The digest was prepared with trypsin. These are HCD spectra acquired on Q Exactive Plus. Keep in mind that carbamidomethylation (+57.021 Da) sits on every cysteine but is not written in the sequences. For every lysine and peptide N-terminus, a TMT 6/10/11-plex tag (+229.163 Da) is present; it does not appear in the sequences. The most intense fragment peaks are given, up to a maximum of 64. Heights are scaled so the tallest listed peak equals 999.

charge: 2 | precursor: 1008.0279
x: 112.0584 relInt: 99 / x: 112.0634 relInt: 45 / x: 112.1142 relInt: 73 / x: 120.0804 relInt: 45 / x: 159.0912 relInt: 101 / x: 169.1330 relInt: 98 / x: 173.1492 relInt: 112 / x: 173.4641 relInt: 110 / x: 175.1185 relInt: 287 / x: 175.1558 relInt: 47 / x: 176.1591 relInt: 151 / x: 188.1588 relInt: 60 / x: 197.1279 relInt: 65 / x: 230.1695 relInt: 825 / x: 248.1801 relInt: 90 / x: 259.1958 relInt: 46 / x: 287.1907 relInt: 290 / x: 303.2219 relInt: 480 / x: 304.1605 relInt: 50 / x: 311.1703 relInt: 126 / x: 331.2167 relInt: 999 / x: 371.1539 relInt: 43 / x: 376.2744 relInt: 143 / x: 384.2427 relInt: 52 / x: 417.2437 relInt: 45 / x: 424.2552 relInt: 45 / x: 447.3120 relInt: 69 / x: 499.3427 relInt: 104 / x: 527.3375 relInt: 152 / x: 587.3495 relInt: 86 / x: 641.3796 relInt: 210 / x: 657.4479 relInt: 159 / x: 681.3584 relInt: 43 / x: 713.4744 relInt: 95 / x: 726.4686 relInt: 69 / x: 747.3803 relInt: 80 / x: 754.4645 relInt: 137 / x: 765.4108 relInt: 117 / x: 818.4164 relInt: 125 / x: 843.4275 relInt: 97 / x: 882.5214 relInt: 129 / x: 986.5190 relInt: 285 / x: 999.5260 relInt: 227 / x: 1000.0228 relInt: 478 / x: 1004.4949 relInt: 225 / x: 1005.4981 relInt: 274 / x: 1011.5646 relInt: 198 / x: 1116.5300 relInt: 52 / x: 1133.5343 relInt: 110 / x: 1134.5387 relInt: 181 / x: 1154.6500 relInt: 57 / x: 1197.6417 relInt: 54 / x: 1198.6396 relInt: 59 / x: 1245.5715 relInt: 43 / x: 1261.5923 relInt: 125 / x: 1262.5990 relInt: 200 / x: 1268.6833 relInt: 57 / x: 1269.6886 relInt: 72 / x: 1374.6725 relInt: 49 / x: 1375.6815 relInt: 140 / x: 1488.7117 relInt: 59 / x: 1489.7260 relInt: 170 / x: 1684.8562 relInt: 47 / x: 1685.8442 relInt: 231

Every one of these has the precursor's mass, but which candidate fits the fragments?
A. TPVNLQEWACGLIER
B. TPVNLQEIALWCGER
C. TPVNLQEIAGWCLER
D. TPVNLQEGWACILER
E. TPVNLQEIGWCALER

Option: A; peptide: TPVNLQEWACGLIER.

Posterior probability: 0.99
What each peak is: imm(W) at 159.0912 | internal PV-CO at 169.1330 | y1 at 175.1185 | internal PV at 197.1279 | whole tag at 230.1695 | a1 at 303.2219 | y2 at 304.1605 | internal PVN at 311.1703 | b1 at 331.2167 | y3 at 417.2437 | internal PVNL at 424.2552 | a3 at 499.3427 | b3 at 527.3375 | y5 at 587.3495 | b4 at 641.3796 | internal PVNLQE at 681.3584 | a5 at 726.4686 | y6 at 747.3803 | b5 at 754.4645 | y7 at 818.4164 | b6 at 882.5214 | y8 at 1004.4949 | y8 isotope at 1005.4981 | b7 at 1011.5646 | y9 at 1133.5343 | b8 at 1197.6417 | b8 isotope at 1198.6396 | y10 at 1261.5923 | b9 at 1268.6833 | b9 isotope at 1269.6886 | y11 at 1374.6725 | y12 at 1488.7117 | y14 at 1684.8562